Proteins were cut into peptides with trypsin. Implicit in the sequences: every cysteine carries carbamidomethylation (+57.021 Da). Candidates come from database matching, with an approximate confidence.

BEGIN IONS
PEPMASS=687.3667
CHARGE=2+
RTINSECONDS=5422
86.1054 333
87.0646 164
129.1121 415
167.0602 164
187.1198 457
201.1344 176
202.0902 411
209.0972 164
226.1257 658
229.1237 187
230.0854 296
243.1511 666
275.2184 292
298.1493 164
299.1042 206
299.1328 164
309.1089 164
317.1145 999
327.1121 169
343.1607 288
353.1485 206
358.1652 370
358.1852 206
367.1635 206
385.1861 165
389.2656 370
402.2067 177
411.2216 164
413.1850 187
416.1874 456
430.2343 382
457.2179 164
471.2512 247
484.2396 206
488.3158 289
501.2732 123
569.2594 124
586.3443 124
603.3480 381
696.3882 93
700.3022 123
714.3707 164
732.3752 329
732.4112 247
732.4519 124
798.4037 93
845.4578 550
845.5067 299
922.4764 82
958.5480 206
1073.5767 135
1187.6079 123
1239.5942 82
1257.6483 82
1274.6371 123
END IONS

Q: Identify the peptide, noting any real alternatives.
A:
- VSNDILEDVNKK, almost certain, 99%

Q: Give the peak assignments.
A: 358.1852 is y6-NH3++, 488.3158 is y4, 603.3480 is y5, 714.3707 is y6-H2O, 732.3752 is y6, 845.4578 is y7, 958.5480 is y8, 1073.5767 is y9, 1187.6079 is y10, 1257.6483 is y11-NH3, 1274.6371 is y11

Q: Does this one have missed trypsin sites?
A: 1, on the C-terminal side of K11.